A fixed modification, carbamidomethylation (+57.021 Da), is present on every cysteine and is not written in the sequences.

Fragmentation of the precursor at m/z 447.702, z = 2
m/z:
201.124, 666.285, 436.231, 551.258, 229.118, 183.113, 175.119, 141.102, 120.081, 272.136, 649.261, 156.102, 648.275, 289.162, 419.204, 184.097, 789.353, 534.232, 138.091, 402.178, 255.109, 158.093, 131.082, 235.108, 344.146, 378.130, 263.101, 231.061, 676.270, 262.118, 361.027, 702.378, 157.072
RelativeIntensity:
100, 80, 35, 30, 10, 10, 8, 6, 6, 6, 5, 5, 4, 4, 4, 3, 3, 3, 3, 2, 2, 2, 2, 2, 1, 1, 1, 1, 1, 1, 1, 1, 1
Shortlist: {"DLDDFNR": "very strong, 99%"}
Matched intensity: 89%
Cleavages seen: 5 of 6
Protein: Polyunsaturated fatty acid lipoxygenase ALOX15 (ALOX15, P16050)
Protein positions: 199-205
Order not fixed by the main ion series: D1-L2
Assignments: imm. F 120.081, y1-17 158.093, y1 175.119, a2 201.124, b2 229.118, int. DD 231.061, int. DF-28 235.108, int. FN 262.118, int. DF 263.101, y2-17 272.136, y2 289.162, b3 344.146, int. DDF 378.130, y3-17 419.204, y3 436.231, y4-17 534.232, y4 551.258, y5-18 648.275, y5-17 649.261, y5 666.285

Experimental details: The sample originates from Homo sapiens. Digestion protease: trypsin. Fragmentation | HCD.